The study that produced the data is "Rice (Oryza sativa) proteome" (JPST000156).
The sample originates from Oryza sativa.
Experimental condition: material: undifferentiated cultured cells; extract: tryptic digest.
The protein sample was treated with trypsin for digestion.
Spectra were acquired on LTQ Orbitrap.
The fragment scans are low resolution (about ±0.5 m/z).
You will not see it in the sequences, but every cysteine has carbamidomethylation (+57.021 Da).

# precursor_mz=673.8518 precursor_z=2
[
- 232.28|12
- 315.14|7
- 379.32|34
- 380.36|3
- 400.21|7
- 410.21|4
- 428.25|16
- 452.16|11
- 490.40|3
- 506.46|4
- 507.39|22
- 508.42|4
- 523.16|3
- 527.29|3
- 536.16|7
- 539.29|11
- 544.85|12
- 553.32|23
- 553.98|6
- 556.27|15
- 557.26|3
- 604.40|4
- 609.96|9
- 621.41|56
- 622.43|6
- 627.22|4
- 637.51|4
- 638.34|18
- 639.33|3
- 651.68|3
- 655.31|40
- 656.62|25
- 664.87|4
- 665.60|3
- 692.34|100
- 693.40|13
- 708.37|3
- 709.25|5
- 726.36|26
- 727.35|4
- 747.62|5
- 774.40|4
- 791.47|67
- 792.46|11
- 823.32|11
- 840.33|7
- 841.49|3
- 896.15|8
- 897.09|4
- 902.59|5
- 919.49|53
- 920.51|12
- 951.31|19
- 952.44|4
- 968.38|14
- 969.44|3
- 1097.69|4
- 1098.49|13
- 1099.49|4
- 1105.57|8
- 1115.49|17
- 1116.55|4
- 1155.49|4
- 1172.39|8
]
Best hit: AGLWQVANQFGR 99%
PTMs: none; Elemental formula: C61H91N19O16; Theoretical neutral mass: 1345.6891 Da; Explained intensity: 83%; Bonds covered: 9 of 11; Protein match: Transcription elongation factor spt6 (OsJ_19048, B9FKX6); Organism: Oryza sativa; Order taken from the database: A1-G2, G11-R12
Assigned peaks:
- 232.28: y2
- 379.32: y3
- 380.36: y3 isotope
- 400.21: a4
- 410.21: b4-H2O
- 428.25: b4
- 490.40: y4-NH3
- 507.39: y4
- 508.42: y4 isotope
- 539.29: b5-NH3
- 553.32: y9++
- 556.27: b5
- 557.26: b5 isotope
- 604.40: y5-NH3
- 609.96: y10++
- 621.41: y5
- 622.43: y5 isotope
- 638.34: b6-NH3 or y11++
- 655.31: b6
- 664.87: precursor-H2O++
- 692.34: y6
- 693.40: y6 isotope
- 708.37: b7-H2O
- 709.25: b7-NH3
- 726.36: b7
- 727.35: b7 isotope
- 774.40: y7-NH3
- 791.47: y7
- 792.46: y7 isotope
- 823.32: b8-NH3
- 840.33: b8
- 841.49: b8 isotope
- 902.59: y8-NH3
- 919.49: y8
- 920.51: y8 isotope
- 968.38: b9
- 969.44: b9 isotope
- 1097.69: b10-H2O
- 1098.49: b10-NH3
- 1099.49: b10-NH3 isotope
- 1105.57: y9
- 1115.49: b10
- 1116.55: b10 isotope
- 1155.49: b11-NH3